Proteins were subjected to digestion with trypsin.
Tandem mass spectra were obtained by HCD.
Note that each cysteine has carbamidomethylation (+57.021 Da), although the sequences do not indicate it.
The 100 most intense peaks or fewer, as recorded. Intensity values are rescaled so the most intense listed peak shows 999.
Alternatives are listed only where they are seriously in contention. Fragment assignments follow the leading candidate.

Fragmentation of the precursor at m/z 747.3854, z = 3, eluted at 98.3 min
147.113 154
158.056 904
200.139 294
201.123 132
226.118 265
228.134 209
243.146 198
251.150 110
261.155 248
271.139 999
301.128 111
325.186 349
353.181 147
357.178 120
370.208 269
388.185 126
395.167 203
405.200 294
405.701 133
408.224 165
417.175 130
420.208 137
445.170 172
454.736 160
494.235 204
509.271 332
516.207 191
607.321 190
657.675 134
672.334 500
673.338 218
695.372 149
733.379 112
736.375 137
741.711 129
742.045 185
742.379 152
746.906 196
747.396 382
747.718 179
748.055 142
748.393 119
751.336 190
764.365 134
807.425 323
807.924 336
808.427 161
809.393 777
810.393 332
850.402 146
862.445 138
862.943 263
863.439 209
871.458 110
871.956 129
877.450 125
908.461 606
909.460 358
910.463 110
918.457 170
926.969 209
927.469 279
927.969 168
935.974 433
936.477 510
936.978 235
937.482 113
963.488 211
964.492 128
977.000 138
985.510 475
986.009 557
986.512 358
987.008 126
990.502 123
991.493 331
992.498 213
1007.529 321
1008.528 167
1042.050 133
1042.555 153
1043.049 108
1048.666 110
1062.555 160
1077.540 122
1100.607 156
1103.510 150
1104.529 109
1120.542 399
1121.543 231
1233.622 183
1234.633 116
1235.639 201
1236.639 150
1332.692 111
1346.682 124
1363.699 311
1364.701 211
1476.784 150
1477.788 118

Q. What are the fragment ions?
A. 147.11 = y1, 261.16 = y2, 408.22 = y3, 509.27 = y4, 672.33 = y5, 809.39 = y6, 405.20 = y6^2, 908.46 = y7, 454.74 = y7^2, 1007.53 = y8, 1235.64 = y10, 1363.70 = y11, 1476.78 = y12, 807.43 = y13^2, 871.46 = y14^2, 935.97 = y15^2, 985.51 = y16^2, 1042.05 = y17^2, 158.06 = b1, 271.14 = b2, 370.21 = b3, 764.37 = b6, 877.45 = b7, 1120.54 = b9, 1233.62 = b10, 1332.69 = b11, 990.50 = b16^2, 1346.68 = y11-NH3, 862.45 = y14-H2O^2, 862.94 = y14-NH3^2, 926.97 = y15-H2O^2, 927.47 = y15-NH3^2, 977.00 = y16-NH3^2, 353.18 = b3-NH3, 1103.51 = b9-NH3, 243.15 = a2, 736.38 = a6, 741.71 = prec-NH3^3, 251.15 = HI internal, 301.13 = HY internal, 357.18 = VEQ internal, 395.17 = EQH internal, 494.24 = VEQH internal, 405.70 = y6^2 isotope, 673.34 = y5 isotope, 742.05 = prec-NH3^3 isotope, 742.38 = prec-NH3^3 2nd isotope, 807.92 = y13^2 isotope, 808.43 = y13^2 2nd isotope, 810.39 = y6 isotope, 863.44 = y14-NH3^2 isotope, 871.96 = y14^2 isotope, 909.46 = y7 isotope, 910.46 = y7 2nd isotope, 927.97 = y15-NH3^2 isotope, 936.48 = y15^2 isotope, 936.98 = y15^2 2nd isotope, 937.48 = y15^2 3rd isotope, 986.01 = y16^2 isotope, 986.51 = y16^2 2nd isotope, 987.01 = y16^2 3rd isotope, 1008.53 = y8 isotope, 1042.56 = y17^2 isotope, 1043.05 = y17^2 2nd isotope, 1121.54 = b9 isotope, 1234.63 = b10 isotope, 1236.64 = y10 isotope, 1364.70 = y11 isotope, 1477.79 = y12 isotope

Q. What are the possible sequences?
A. (+43.01)-NLVEQHIQDIVVHYTFNK, 99%

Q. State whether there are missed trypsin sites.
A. Zero missed sites.

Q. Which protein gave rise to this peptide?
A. Dolichyl-diphosphooligosaccharide--protein glycosyltransferase subunit 1 (RPN1, P04843), residues 415 to 432.